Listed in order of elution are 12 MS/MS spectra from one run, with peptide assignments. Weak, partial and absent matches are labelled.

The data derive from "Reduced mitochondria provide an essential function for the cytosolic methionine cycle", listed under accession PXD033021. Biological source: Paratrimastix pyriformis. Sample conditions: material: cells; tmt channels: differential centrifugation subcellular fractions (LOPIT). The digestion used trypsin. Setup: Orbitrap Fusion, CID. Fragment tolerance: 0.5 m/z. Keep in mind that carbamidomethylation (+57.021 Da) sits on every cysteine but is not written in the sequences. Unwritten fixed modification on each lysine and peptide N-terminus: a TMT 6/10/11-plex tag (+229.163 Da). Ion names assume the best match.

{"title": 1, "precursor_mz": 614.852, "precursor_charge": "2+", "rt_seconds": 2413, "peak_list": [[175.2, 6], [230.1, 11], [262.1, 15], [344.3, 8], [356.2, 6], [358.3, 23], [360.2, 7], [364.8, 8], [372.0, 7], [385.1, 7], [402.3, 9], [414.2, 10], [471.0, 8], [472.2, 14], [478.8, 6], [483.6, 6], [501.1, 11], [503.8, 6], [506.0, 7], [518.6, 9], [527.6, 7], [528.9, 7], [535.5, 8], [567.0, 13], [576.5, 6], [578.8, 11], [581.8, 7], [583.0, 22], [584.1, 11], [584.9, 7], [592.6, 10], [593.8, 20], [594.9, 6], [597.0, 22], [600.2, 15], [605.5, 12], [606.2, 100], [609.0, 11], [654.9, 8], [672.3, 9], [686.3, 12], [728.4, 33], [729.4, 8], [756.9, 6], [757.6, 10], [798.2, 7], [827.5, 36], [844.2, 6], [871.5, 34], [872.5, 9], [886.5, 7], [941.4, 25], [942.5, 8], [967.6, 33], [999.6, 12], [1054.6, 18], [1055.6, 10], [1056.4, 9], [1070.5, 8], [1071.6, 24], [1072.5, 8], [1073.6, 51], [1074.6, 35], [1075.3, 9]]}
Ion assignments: {"y1": 175.2, "b1": 358.3, "y3-NH3": 385.1, "y3": 402.3, "b2": 472.2, "y4": 501.1, "b3": 600.2, "p-H2O^2": 606.2, "b4": 728.4, "b4+i": 729.4, "y6": 757.6, "b5": 827.5, "y7": 871.5, "y7+i": 872.5, "b6": 941.4, "b6+i": 942.5, "b7": 1054.6, "b7+i": 1055.6}
Top hit: QNQQVNIR
Estimated probability: 99%
Could also be: none
Specificity: one end was not made by the enzyme
Residues the ladder does not order: none

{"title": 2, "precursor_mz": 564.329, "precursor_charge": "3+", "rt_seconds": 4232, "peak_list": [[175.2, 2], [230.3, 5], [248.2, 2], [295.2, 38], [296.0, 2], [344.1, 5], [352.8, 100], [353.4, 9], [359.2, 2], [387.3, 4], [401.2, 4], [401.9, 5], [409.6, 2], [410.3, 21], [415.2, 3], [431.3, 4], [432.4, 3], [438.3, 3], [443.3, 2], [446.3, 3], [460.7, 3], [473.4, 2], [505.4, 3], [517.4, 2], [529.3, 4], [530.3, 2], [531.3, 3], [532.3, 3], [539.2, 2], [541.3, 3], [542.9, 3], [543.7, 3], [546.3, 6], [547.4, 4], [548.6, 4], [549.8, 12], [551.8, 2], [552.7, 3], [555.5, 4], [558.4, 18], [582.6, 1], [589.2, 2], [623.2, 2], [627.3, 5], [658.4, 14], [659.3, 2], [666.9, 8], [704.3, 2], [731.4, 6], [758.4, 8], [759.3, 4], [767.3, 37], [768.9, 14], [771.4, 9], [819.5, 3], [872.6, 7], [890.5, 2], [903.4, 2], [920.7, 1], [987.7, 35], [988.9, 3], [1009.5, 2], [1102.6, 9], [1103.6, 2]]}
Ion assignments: {"y3^2": 295.2, "y4^2": 352.8, "b1": 359.2, "y5^2": 410.3, "b2": 446.3, "y6^2": 460.7, "a3": 531.3, "b3-H2O": 541.3, "b8-H2O^2": 542.9, "b4": 658.4, "b4+i": 659.3, "y10^2": 666.9, "b5": 771.4, "y5": 819.5, "b6": 872.6, "b7": 987.7, "b7+i": 988.9, "b8": 1102.6, "b8+i": 1103.6}
Top hit: ESIVITN(+0.98)DKGR
Estimated probability: 99%
Could also be: none
Residues the ladder does not order: I3-V4, K9-R11

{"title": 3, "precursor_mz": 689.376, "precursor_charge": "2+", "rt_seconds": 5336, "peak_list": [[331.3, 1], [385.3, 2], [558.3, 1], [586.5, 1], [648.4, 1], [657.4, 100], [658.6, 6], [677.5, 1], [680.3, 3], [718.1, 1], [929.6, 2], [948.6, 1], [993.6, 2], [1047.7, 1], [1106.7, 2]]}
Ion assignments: {"b1": 331.3, "y3": 385.3, "b4": 586.5, "p-H2O^2": 680.3, "b7": 993.6, "b8": 1106.7}
Top hit: TVGVM(+15.99)MELPR
Estimated probability: 50%
Could also be: TVGVMM(+15.99)ELPR, 40%

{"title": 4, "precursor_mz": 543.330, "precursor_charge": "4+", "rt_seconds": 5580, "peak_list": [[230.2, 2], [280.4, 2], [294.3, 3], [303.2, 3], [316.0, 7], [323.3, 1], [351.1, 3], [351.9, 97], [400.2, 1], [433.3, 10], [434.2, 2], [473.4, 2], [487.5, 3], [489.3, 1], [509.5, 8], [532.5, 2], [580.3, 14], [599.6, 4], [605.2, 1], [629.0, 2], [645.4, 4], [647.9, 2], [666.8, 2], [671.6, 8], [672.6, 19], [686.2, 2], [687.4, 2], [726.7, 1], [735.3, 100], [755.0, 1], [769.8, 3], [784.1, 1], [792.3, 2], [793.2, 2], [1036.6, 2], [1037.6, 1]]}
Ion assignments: {"b1^2": 294.3, "b2^2": 351.9, "y2": 433.3, "y2+i": 434.2, "b5^2": 487.5, "b9^3": 509.5, "b11^3": 580.3, "y8^2": 599.6, "b7^2": 629.0, "y4": 645.4, "y11^2": 735.3}
Top hit: KN(+0.98)GTLPWLRPDGK
Estimated probability: 95%
Could also be: none
Residues the ladder does not order: G3-L5, P6-W7, L8-R9, P10-D11, G12-K13

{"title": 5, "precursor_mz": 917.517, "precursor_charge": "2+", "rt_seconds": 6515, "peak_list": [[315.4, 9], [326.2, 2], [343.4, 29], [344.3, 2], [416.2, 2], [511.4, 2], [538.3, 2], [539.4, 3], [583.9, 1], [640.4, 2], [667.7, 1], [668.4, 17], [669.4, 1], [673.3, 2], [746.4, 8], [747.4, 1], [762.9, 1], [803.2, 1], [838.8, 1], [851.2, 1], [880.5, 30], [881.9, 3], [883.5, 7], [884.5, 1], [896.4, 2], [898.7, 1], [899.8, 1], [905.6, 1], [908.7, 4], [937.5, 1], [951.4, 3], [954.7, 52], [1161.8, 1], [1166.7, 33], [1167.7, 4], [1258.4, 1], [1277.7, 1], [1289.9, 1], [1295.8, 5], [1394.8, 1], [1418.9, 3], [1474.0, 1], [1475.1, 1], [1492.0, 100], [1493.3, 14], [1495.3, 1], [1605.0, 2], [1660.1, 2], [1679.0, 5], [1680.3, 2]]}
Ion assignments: {"a1": 315.4, "b1": 343.4, "b3": 539.4, "b4": 668.4, "b4+i": 669.4, "y13^2": 746.4, "b6": 880.5, "y7": 883.5, "y7+i": 884.5, "p-H2O^2": 908.7, "b7": 951.4, "y8": 954.7, "y10": 1166.7, "y10+i": 1167.7, "y11": 1295.8, "b11": 1418.9, "y13": 1492.0, "b13": 1660.1}
Top hit: IPVQ(+0.98)PDAPIQEQLR
Estimated probability: 99%
Could also be: none
Residues the ladder does not order: P2-V3, P5-D6, P8-E11, Q12-L13

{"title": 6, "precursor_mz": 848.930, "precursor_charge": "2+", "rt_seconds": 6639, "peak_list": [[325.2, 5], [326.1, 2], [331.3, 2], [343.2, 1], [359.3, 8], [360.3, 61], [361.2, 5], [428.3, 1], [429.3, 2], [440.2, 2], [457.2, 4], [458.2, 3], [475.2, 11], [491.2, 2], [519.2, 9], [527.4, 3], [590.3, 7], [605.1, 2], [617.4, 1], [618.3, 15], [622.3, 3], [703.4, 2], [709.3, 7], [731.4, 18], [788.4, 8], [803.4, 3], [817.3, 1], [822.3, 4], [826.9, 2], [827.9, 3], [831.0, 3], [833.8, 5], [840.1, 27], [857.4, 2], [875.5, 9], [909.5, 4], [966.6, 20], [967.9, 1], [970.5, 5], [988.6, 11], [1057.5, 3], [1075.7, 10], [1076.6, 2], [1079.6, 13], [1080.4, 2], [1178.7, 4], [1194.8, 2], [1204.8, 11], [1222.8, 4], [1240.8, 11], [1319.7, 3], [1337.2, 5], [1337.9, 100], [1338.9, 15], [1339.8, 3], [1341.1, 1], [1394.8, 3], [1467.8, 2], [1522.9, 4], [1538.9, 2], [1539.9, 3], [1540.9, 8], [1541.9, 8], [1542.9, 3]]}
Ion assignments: {"a1": 331.3, "b1": 359.3, "y3": 360.3, "y3+i": 361.2, "y4-H2O": 457.2, "y4": 475.2, "a2": 491.2, "b2": 519.2, "a3": 590.3, "b3": 618.3, "y5": 622.3, "a4": 703.4, "y6": 709.3, "b4": 731.4, "b5": 788.4, "y7": 822.3, "p-H2O^2": 840.1, "b6-H2O": 857.4, "b6": 875.5, "y8": 909.5, "y9": 966.6, "b7-H2O": 970.5, "b7": 988.6, "b8-H2O": 1057.5, "b8": 1075.7, "b8+i": 1076.6, "y10": 1079.6, "y10+i": 1080.4, "y11": 1178.7, "b9-H2O": 1204.8, "b9": 1222.8, "b10-H2O": 1319.7, "b10": 1337.9, "b10+i": 1338.9, "b11": 1394.8, "b12": 1522.9}
Top hit: ECVLGSLSFN(+0.98)GQR
Estimated probability: 95%
Could also be: none
Residues the ladder does not order: none

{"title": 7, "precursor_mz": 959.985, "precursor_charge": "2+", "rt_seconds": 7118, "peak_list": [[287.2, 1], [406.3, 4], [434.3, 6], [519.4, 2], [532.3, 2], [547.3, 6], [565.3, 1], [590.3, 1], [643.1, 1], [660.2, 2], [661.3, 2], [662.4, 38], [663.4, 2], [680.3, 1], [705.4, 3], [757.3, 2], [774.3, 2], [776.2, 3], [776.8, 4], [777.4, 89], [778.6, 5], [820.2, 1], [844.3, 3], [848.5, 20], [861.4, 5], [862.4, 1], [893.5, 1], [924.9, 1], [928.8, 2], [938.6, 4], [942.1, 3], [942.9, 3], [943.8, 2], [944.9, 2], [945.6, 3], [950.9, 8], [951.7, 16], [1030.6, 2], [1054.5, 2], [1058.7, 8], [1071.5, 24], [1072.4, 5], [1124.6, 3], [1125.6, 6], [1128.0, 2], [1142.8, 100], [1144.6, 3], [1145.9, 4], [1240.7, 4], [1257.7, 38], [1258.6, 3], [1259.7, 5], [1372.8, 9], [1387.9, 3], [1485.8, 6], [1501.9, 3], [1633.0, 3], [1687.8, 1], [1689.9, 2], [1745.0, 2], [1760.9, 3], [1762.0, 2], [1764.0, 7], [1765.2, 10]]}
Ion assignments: {"b1": 287.2, "a2": 406.3, "b2": 434.3, "a3": 519.4, "y4": 532.3, "b3": 547.3, "b4": 662.4, "b4+i": 663.4, "y6-NH3": 757.3, "y6": 774.3, "b5": 777.4, "b5+i": 778.6, "y7-NH3": 844.3, "b6": 848.5, "y7": 861.4, "y7+i": 862.4, "b7": 945.6, "a8": 1030.6, "b8": 1058.7, "y9": 1071.5, "y9+i": 1072.4, "y10-H2O": 1124.6, "y10-NH3": 1125.6, "y10": 1142.8, "b9": 1145.9, "y11-NH3": 1240.7, "y11": 1257.7, "y11+i": 1258.6, "b10": 1259.7, "y12": 1372.8, "b11": 1387.9, "y13": 1485.8, "b12": 1501.9, "y14": 1633.0, "b13": 1687.8, "b14": 1745.0}
Top hit: GFLDDAPLSNQNWGR
Estimated probability: 99%
Could also be: none
Specificity: one end was not made by the enzyme
Residues the ladder does not order: none

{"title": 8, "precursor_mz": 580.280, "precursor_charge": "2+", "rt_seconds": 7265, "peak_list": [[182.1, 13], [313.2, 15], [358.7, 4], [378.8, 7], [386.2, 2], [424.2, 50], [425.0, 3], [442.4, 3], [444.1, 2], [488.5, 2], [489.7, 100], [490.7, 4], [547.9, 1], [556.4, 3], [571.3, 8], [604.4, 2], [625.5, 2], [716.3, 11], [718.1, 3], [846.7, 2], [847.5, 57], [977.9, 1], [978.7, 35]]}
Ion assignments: {"y1": 182.1, "y2": 313.2, "b2-H2O": 424.2, "b2": 442.4, "y3": 444.1, "b3": 556.4, "p-H2O^2": 571.3, "b4": 716.3, "y5": 718.1, "b5": 847.5, "b6": 978.7}
Top hit: LVNCMMY
Estimated probability: 99%
Could also be: none
Specificity: one end was not made by the enzyme
Residues the ladder does not order: L1-V2

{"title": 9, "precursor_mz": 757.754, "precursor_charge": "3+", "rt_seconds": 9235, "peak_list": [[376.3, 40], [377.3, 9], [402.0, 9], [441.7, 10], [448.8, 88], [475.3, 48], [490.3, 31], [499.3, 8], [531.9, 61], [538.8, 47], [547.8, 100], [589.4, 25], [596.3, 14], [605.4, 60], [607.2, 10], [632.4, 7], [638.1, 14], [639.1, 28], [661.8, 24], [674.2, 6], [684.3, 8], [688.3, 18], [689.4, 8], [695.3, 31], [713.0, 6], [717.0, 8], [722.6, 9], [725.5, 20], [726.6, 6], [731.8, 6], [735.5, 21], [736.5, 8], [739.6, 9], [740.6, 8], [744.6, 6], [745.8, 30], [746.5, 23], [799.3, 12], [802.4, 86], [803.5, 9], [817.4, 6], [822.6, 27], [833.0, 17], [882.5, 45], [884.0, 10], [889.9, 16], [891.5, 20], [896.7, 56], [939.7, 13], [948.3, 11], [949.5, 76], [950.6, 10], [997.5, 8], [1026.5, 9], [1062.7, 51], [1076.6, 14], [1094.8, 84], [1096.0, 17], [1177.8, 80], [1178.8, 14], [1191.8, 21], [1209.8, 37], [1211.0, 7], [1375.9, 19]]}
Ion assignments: {"b6^2": 402.0, "y8^2": 448.8, "y4": 490.3, "y10^2": 547.8, "y5": 589.4, "y11^2": 605.4, "b4": 632.4, "b10^2": 638.1, "y12^2": 661.8, "b11^2": 688.3, "y13^2": 735.5, "b6": 802.4, "b6+i": 803.5, "b14-H2O^2": 833.0, "b15-H2O^2": 882.5, "b15^2": 891.5, "y8": 896.7, "b16^2 or b7": 949.5, "y9": 997.5, "b8": 1062.7, "y10": 1094.8, "b9": 1177.8, "b9+i": 1178.8, "y11": 1209.8, "y11+i": 1211.0, "b11": 1375.9}
Top hit: SVTN(+0.98)GIFIDPTPPLVDLSR
Estimated probability: 95%
Could also be: none
Residues the ladder does not order: S1-N4, G5-I6, P12-L14, D16-R19

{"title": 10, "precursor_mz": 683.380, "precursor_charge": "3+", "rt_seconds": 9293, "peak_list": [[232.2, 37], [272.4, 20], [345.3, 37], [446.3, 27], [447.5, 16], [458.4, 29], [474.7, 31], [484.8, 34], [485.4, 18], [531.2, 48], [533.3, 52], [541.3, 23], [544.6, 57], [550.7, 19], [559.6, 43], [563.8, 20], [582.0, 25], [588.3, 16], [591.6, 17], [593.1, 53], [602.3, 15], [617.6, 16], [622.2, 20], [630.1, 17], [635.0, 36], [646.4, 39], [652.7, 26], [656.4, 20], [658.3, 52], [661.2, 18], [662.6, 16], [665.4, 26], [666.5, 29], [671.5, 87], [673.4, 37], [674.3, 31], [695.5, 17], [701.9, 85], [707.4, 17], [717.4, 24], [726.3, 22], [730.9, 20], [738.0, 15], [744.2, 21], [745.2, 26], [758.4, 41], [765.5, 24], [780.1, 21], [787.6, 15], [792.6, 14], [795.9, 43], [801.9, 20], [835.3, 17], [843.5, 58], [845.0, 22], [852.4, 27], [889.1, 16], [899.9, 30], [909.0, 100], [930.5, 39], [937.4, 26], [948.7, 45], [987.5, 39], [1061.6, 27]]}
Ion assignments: {"y2": 232.2, "y3": 345.3, "b2": 446.3, "y4": 458.4, "b3-H2O or y5-H2O": 541.3, "b9^2": 588.3, "y6-NH3": 656.4, "y6": 673.4, "b13^2": 795.9, "b14^2": 852.4, "b15^2": 909.0, "y9": 930.5, "b16^2": 937.4, "b6": 948.7, "y10": 987.5, "b7": 1061.6}
Top hit: Q(+0.98)SLEFLLGGEANTILGR
Estimated probability: 98%
Could also be: none
Residues the ladder does not order: Q1-S2, L3-L6, E10-A11, N12-T13

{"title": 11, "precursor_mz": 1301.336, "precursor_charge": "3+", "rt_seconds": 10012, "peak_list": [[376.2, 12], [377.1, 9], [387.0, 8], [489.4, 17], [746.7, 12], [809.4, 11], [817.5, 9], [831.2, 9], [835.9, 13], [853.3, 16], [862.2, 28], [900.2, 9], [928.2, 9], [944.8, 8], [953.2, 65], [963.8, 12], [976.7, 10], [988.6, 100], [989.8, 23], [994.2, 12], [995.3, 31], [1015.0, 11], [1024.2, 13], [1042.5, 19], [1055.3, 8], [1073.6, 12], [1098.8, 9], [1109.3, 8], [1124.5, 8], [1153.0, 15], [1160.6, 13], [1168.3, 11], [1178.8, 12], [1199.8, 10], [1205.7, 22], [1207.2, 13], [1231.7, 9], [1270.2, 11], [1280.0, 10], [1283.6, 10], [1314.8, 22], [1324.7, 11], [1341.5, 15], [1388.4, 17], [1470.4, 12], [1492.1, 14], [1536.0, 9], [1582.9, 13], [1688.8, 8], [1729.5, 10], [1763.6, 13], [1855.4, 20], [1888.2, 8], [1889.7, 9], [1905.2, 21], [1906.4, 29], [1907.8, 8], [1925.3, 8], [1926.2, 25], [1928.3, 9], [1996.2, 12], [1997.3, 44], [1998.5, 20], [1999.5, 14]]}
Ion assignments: {"y1": 376.2, "y2": 489.4, "y13^2 or b6": 831.2, "y15^2": 953.2, "y7": 988.6, "y7+i": 989.8, "y17-H2O^2": 1015.0, "y17^2": 1024.2, "b20-H2O^2": 1168.3, "y22^2": 1280.0, "y10-NH3 or y23-H2O^2": 1314.8, "b10": 1341.5, "y24^2": 1388.4, "b12": 1582.9, "y15": 1905.2}
Top hit: AIAMNTYMESIQSALAAPM(+15.99)LDTETLGDAQQLK at M+2
Estimated probability: 80%
Could also be: none

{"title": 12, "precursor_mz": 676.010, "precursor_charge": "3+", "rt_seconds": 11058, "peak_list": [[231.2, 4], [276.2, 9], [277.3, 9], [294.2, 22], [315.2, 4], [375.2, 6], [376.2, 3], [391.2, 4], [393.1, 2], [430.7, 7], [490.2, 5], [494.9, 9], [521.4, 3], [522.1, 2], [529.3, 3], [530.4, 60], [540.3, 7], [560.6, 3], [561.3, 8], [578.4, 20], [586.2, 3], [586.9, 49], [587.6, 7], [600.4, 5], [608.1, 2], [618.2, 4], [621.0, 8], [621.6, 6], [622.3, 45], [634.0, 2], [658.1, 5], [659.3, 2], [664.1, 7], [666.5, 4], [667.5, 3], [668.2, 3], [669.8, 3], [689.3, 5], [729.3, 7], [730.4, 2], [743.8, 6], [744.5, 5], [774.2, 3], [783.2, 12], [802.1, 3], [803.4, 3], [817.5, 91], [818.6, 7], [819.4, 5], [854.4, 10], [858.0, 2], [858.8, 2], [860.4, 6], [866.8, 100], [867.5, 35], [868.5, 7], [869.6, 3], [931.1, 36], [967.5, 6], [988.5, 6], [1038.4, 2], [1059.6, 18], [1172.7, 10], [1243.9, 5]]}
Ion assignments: {"y2-H2O": 276.2, "y2": 294.2, "b6^2": 494.9, "b7^2": 530.4, "y4": 540.3, "b8^2": 586.9, "b3": 600.4, "b9^2": 622.3, "b12^2": 817.5, "y7": 854.4, "b13-H2O^2": 858.0, "b5": 860.4, "b13^2": 866.8, "b14^2": 931.1, "y8": 967.5, "b6": 988.5, "b7": 1059.6, "b8": 1172.7}
Top hit: QLEEMQALADQFVQF
Estimated probability: 90%
Could also be: none
Specificity: one end was not made by the enzyme
Residues the ladder does not order: Q1-E3, E4-M5, D10-Q11